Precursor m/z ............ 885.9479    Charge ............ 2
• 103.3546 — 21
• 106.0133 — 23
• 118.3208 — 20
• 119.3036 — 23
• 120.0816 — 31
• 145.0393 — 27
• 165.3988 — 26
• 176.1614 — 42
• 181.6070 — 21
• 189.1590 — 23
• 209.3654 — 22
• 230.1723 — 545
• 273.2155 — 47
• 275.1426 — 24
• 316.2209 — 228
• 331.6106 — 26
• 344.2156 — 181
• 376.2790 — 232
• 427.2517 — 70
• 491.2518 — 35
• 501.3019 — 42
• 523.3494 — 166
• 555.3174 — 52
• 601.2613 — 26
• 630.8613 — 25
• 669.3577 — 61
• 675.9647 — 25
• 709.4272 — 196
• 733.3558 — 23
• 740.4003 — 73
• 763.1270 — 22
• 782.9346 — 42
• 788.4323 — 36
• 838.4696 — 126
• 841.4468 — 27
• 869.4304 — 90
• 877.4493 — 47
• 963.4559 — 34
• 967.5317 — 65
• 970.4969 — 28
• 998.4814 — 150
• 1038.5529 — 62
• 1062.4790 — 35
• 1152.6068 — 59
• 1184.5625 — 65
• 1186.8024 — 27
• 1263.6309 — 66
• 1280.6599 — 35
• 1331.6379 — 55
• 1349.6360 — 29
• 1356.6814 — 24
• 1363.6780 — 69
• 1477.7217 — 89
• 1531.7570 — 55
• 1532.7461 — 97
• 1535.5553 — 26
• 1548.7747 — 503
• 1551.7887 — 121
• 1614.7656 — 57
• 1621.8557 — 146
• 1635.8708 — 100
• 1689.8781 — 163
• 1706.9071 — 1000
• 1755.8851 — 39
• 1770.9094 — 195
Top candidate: [TMT6plex]-NM[Oxidation]QNAEEWFK[TMT6plex]
Estimated confidence: 0.99
Modified residues: a TMT 6/10/11-plex tag on the N-terminus, oxidation on M2 and a TMT 6/10/11-plex tag on K10
Molecular formula: C73[13C]8H121N17[15N]2O23S
Theoretical neutral mass: 1769.8813 Da
Explained intensity: 43%
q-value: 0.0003
Protein match: Neurofilament light polypeptide (Nefl, P08551)
Residues: 273-282
Organism: Mus musculus
Order not fixed by the main ion series: A5-E6
Peak assignments:
120.0816 F immonium
230.1723 cleaved tag
316.2209 a(1)
344.2156 b(1)
376.2790 y(1)
427.2517 b(2)-CH4SO
491.2518 b(2)
523.3494 y(2)
669.3577 b(4)-CH4SO
709.4272 y(3)
733.3558 b(4)
838.4696 y(4)
877.4493 parent-NH3^2+
998.4814 b(7)-CH4SO
1038.5529 y(6)
1062.4790 b(7)
1152.6068 y(7)
1184.5625 b(8)-CH4SO
1263.6309 y(8)-NH3
1280.6599 y(8)
1331.6379 b(9)-CH4SO
1770.9094 parent

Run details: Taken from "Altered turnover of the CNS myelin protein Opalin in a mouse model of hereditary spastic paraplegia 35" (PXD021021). Source species: Mus musculus. Protein cleavage by trypsin. Spectra from LTQ Orbitrap Velos. Fragment m/z values are singly charged equivalents where a charge could be assigned, and as recorded otherwise.